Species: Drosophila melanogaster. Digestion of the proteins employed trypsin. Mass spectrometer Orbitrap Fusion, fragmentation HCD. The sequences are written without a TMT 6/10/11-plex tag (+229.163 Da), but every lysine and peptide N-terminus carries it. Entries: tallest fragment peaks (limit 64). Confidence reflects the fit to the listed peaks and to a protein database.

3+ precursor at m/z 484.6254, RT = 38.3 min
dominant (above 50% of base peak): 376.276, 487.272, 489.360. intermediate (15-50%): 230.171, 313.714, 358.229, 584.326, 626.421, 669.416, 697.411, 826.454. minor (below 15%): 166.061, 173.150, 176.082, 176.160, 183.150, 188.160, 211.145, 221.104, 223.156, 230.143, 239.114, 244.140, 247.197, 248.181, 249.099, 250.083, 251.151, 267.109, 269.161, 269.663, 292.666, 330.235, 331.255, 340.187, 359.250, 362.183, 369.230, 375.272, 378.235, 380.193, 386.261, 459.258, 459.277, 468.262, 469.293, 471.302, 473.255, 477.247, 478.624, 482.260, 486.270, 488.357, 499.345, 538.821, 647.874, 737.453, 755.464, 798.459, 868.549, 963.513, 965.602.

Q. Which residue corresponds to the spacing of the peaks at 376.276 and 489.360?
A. The step is 113.084; leucine or isoleucine (L/I) has residue mass 113.084 and matches it.

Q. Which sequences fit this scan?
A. QEPLEHLK
Confidence in the match: 0.99
Other candidates: none

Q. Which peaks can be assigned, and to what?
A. 183.15 is int PL-CO, 211.15 is int PL, 223.16 is int HL-CO, 230.17 is cleaved tag, 239.11 is int EH-CO, 249.10 is int EH-H2O, 251.15 is int HL, 267.11 is int EH, 313.71 is y3++, 330.24 is a1, 340.19 is int EPL, 358.23 is b1, 359.25 is y1-NH3, 362.18 is int LEH-H2O, 369.23 is y4-H2O++, 376.28 is y1, 378.24 is y4++, 380.19 is int LEH, 459.28 is a2, 473.26 is b6-H2O++, 477.25 is int PLEH, 478.62 is precursor-H2O+++, 482.26 is b6++, 487.27 is b2, 489.36 is y2, 538.82 is y7-H2O++, 584.33 is b3, 626.42 is y3, 669.42 is a4, 697.41 is b4, 737.45 is y4-H2O, 755.46 is y4, 798.46 is a5, 826.45 is b5, 868.55 is y5, 963.51 is b6, 965.60 is y6

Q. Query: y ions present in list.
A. y1, y2, y3, y4, y5 and y6.

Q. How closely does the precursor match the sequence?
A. Using the theoretical m/z of 484.6256, one obtains an error of -0.4 ppm.

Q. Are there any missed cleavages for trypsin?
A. The peptide contains none.